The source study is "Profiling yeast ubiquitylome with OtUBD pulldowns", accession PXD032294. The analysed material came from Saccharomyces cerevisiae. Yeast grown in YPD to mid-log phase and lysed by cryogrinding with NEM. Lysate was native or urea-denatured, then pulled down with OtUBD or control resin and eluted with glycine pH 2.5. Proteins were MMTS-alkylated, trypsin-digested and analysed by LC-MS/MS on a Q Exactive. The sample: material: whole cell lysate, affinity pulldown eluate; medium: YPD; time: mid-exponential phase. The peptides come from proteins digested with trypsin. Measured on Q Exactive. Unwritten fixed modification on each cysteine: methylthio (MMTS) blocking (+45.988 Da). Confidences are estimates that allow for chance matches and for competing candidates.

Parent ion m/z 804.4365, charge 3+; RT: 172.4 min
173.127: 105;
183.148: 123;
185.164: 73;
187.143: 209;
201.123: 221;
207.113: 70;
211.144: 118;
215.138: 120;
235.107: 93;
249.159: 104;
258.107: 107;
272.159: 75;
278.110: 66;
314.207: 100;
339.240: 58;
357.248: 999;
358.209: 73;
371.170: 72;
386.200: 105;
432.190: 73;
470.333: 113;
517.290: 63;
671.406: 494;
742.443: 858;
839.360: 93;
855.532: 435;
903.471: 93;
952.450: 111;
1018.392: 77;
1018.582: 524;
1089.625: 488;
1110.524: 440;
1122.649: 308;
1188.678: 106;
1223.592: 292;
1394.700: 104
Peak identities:
y3: 357.25
y4: 470.33
y6: 671.41
y7: 742.44
y8: 855.53
y9: 1018.58
y10: 1089.63
y11: 1188.68
b7: 839.36
b8: 952.45
b10: 1110.52
b11: 1223.59
y3-H2O: 339.24
IS-CO internal: 173.13
LP-CO internal: 183.15
IS internal: 201.12
AY-CO internal: 207.11
LP internal: 211.14
AY internal: 235.11
ISA internal: 272.16
NISA internal: 386.20
What it could be:
1. FKGDYNNISALVAYIASNLPIK, probability 99%
Formula: C112H175N27O32
Theoretical neutral mass: 2410.2896 Da
Share of listed intensity explained: 78%
Protein: Serine/threonine-protein kinase RIO1 (RIO1, Q12196)
Protein's organism: Saccharomyces cerevisiae
Measured neutral mass: 2410.288 Da
Order taken from the database: F1-N7, S9-A10, S17-N18, P20-K22